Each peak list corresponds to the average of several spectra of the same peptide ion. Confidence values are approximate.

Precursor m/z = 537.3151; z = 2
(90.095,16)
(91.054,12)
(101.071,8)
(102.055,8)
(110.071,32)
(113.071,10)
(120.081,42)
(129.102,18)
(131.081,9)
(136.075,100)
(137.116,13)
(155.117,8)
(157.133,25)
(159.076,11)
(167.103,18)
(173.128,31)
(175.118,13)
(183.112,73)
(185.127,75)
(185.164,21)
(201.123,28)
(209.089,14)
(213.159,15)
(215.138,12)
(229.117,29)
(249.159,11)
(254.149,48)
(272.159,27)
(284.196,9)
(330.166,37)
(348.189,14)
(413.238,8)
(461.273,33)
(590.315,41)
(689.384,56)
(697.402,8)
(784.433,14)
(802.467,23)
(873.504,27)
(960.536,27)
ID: LSALVEIYR[+10.0083], probability 0.99
PTMs: a heavy SILAC label on R9; Chemical formula: C43[13C]6H82N8[15N]4O14; Calculated mass: 1072.6156 Da; Protein match: DNA-directed RNA polymerase subunit beta (rpoB, P0A8V2); Position in protein: 360-368; Order not fixed by the main ion series: none
Peaks accounted for:
  102.055 imm(E)
  131.081 internal SA-CO
  136.075 imm(Y)
  159.076 internal SA
  173.128 a2
  183.112 b2-H2O
  185.127 y1
  185.164 internal LV-CO
  201.123 b2
  213.159 internal LV
  229.117 internal VE
  254.149 b3-H2O
  272.159 b3
  284.196 internal ALV
  348.189 y2
  413.238 internal ALVE
  461.273 y3
  590.315 y4
  689.384 y5
  802.467 y6
  873.504 y7
  960.536 y8

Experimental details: Sample: Escherichia coli. Peptide fragmentation: HCD.